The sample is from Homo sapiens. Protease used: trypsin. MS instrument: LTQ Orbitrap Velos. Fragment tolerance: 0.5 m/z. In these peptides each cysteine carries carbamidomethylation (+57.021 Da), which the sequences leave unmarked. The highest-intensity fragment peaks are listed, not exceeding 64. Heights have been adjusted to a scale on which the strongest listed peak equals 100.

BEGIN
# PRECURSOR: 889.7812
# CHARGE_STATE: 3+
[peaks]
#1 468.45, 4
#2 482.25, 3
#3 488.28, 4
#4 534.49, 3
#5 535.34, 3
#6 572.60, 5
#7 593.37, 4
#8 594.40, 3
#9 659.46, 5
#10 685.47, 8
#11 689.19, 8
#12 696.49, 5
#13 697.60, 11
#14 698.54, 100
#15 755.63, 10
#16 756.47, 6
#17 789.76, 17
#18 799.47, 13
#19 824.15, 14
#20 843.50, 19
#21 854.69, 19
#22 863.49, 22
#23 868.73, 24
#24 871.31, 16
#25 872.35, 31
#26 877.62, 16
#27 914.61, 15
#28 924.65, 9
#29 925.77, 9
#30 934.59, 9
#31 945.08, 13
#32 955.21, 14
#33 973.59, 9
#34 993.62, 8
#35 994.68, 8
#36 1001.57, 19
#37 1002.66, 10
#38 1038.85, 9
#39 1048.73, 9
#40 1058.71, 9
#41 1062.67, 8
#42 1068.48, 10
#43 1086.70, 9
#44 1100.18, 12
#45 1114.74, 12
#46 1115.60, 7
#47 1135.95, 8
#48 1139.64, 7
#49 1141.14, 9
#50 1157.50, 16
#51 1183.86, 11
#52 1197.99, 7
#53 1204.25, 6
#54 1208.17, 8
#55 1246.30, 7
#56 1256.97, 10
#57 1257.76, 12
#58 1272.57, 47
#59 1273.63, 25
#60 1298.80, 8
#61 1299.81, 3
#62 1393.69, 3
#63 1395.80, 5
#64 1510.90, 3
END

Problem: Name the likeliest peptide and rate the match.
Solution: EPPPEFEFIADPPSISAFDLDVVK[+8.0142]
Estimated probability: 99%

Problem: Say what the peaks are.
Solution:
468.45: y4+
685.47: b12++
696.49: y6+
698.54: y13++
843.50: y7+
868.73: b16-H2O++
877.62: b16++
914.61: y8+
973.59: b8+
1001.57: y9+
1002.66: y9+ M+1
1068.48: b9-H2O+
1086.70: b9+
1114.74: y10+
1115.60: y10+ M+1
1139.64: b10-H2O+
1157.50: b10+
1256.97: b23++
1272.57: b11+
1273.63: b11+ M+1
1298.80: y12+
1299.81: y12+ M+1
1395.80: y13+
1510.90: y14+

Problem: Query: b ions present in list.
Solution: b8, b9, b10, b11, b12, b16 and b23.

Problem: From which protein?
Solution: Splicing factor 3A subunit 1 (SF3A1, Q15459), residues 145 to 168.